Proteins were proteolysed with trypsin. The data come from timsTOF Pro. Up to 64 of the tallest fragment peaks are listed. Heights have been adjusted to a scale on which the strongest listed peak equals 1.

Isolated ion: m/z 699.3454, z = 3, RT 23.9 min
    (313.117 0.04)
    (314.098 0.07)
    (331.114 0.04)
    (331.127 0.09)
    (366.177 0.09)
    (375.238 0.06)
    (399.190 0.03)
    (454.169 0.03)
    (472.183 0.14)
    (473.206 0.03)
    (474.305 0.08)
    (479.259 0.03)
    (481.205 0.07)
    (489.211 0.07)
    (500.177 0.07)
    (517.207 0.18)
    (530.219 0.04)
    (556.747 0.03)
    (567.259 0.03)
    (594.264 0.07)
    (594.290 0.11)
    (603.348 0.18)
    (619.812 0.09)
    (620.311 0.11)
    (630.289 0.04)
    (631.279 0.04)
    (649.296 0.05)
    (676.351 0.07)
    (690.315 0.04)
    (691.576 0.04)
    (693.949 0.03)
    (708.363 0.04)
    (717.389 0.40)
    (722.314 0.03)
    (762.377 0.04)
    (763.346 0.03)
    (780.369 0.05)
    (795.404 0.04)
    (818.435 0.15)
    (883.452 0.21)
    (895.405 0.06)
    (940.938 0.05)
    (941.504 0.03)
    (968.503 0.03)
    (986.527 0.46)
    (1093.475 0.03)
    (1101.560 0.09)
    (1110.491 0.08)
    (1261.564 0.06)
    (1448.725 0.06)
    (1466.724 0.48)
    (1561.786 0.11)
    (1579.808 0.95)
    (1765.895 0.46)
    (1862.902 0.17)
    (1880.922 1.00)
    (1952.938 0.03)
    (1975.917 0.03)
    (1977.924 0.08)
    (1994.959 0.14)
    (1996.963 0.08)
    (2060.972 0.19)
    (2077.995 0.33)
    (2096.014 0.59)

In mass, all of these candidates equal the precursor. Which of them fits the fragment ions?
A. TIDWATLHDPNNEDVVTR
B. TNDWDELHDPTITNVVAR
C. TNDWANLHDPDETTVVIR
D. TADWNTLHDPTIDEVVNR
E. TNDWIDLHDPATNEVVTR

E; TNDWIDLHDPATNEVVTR.

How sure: 99%
Ion assignments: 375.238 is y3; 474.305 is y4; 603.348 is y5; 717.389 is y6; 818.435 is y7; 986.527 is y9; 1101.560 is y10; 619.812 is y11^2; 676.351 is y12^2; 1466.724 is y13; 1579.808 is y14; 1765.895 is y15; 883.452 is y15^2; 1880.922 is y16; 1994.959 is y17; 331.127 is b3; 517.207 is b4; 630.289 is b5; 1110.491 is b9; 690.315 is b12^2; 968.503 is y9-H2O; 1448.725 is y13-H2O; 1561.786 is y14-H2O; 1862.902 is y16-H2O; 1977.924 is y17-NH3; 313.117 is b3-H2O; 314.098 is b3-NH3; 500.177 is b4-NH3; 1093.475 is b9-NH3; 1261.564 is b11-NH3; 631.279 is b11-NH3^2; 489.211 is a4; 2096.014 is prec; 366.177 is int DLH; 479.259 is int IDLH; 481.205 is int DLHD; 620.311 is y11^2 13C